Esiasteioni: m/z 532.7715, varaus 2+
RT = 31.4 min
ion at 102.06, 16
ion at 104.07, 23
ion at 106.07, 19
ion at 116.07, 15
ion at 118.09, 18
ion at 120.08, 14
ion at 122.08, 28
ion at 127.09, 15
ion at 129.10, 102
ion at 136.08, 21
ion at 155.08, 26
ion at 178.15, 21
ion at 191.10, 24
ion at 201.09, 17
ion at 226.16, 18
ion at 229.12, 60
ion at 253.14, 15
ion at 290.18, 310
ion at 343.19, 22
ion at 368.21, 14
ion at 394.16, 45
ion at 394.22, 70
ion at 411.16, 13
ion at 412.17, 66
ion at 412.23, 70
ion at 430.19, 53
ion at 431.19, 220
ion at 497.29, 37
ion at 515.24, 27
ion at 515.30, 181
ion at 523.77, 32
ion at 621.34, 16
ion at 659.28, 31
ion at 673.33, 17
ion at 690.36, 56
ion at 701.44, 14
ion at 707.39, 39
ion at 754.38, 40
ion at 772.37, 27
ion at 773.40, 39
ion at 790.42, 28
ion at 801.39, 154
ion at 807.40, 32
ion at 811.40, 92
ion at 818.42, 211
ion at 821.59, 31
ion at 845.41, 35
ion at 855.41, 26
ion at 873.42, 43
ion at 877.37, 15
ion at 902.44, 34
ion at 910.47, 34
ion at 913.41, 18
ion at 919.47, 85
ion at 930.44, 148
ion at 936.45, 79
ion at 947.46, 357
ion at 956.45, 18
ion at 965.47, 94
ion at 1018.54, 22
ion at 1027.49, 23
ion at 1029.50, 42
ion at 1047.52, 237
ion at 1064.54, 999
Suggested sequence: KEREFQEV (almost certain, 99%)
Chemical formula: C46H73N13O16; Monoisotopic mass: 1063.5298 Da; Source protein: Kit ligand (KITLG, P21583); Species: Homo sapiens; Precursor neutral mass: 1063.528 Da; Stretches of unproven order: R3-F5
Annotation: 102.06: immonium E; 118.09: y_1; 120.08: immonium F; 229.12: y_2-H2O; 523.77: p-H2O++; 673.33: b_5-NH3; 690.36: b_5; 790.42: a_6; 801.39: b_6-NH3; 807.40: y_6; 818.42: b_6; 919.47: a_7; 930.44: b_7-NH3; 936.45: y_7; 947.46: b_7; 1064.54: p

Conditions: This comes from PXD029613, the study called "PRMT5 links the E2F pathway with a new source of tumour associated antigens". Derived from Homo sapiens. Keep in mind that nobody digested this sample with a protease before measuring it. The measurements were made on Orbitrap Fusion Lumos.